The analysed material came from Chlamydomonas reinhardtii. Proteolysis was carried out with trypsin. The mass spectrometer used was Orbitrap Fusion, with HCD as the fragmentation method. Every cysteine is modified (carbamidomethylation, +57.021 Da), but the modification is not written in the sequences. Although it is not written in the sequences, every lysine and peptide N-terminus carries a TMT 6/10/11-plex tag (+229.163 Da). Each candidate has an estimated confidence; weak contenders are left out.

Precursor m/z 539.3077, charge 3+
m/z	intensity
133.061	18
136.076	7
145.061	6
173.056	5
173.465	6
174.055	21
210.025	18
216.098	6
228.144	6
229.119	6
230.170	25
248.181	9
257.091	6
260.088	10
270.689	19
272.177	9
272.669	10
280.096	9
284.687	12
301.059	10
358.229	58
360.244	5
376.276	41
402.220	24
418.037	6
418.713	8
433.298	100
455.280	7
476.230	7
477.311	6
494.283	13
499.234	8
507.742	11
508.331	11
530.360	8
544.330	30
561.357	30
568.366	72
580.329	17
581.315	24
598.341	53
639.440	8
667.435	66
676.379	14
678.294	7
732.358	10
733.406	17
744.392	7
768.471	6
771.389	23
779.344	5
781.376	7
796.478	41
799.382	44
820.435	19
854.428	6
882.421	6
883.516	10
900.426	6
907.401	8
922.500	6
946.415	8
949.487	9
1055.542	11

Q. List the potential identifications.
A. QPLVESGDQGK - 99%

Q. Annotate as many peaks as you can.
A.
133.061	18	unassigned
136.076	7	unassigned
145.061	6	int. SG
173.056	5	int. GD
173.465	6	unassigned
174.055	21	unassigned
210.025	18	unassigned
216.098	6	unassigned
228.144	6	unassigned
229.119	6	int. VE
230.170	25	intact tag
248.181	9	unassigned
257.091	6	unassigned
260.088	10	int. SGD
270.689	19	unassigned
272.177	9	unassigned
272.669	10	y3-NH3^2
280.096	9	unassigned
284.687	12	unassigned
301.059	10	unassigned
358.229	58	b1
360.244	5	unassigned
376.276	41	y1
402.220	24	unassigned
418.037	6	unassigned
418.713	8	unassigned
433.298	100	y2
455.280	7	b2
476.230	7	unassigned
477.311	6	unassigned
494.283	13	unassigned
499.234	8	unassigned
507.742	11	unassigned
508.331	11	unassigned
530.360	8	unassigned
544.330	30	y3-NH3
561.357	30	y3
568.366	72	b3
580.329	17	unassigned
581.315	24	y9^2
598.341	53	unassigned
639.440	8	a4
667.435	66	b4
676.379	14	y4
678.294	7	unassigned
732.358	10	unassigned
733.406	17	y5
744.392	7	unassigned
768.471	6	unassigned
771.389	23	unassigned
779.344	5	unassigned
781.376	7	unassigned
796.478	41	b5
799.382	44	unassigned
820.435	19	y6
854.428	6	unassigned
882.421	6	unassigned
883.516	10	b6
900.426	6	unassigned
907.401	8	unassigned
922.500	6	unassigned
946.415	8	unassigned
949.487	9	y7
1055.542	11	unassigned